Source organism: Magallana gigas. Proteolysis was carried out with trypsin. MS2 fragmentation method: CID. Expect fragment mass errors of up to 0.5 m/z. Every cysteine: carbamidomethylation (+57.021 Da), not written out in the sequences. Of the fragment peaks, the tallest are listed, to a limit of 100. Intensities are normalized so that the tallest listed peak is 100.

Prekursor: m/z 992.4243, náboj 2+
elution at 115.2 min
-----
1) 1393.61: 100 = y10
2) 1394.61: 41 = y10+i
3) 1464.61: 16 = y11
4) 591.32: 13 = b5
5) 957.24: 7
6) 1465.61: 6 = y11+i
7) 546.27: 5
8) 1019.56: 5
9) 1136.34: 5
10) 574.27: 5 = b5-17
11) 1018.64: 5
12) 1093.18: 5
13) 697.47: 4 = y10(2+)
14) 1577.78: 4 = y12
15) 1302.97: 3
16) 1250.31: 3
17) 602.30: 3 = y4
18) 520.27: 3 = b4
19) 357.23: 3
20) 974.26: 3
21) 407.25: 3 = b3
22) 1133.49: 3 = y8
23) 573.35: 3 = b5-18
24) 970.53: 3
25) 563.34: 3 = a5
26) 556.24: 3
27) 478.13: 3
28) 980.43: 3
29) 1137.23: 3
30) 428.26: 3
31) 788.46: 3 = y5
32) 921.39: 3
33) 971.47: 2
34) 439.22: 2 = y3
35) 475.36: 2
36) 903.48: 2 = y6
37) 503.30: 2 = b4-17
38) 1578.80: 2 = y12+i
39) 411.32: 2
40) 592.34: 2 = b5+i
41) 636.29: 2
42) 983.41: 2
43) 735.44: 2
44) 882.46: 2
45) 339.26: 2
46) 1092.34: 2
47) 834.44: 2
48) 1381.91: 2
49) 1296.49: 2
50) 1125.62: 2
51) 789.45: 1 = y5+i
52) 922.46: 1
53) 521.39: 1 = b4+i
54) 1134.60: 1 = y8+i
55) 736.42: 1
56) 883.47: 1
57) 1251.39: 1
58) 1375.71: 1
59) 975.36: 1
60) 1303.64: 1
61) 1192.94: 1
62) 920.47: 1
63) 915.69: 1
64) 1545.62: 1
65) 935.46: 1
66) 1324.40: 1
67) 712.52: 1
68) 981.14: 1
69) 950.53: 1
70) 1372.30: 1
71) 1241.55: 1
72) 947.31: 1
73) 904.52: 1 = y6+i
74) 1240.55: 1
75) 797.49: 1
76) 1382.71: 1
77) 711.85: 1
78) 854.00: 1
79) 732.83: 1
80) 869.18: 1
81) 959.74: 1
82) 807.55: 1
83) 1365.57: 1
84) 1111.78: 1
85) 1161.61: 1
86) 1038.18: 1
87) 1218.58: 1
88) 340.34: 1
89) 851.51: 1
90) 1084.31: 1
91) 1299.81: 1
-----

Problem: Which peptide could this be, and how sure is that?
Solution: YNELAPYDDDWYYTR
How sure: 0.99
Runners-up: none

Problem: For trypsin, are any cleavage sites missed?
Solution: None present.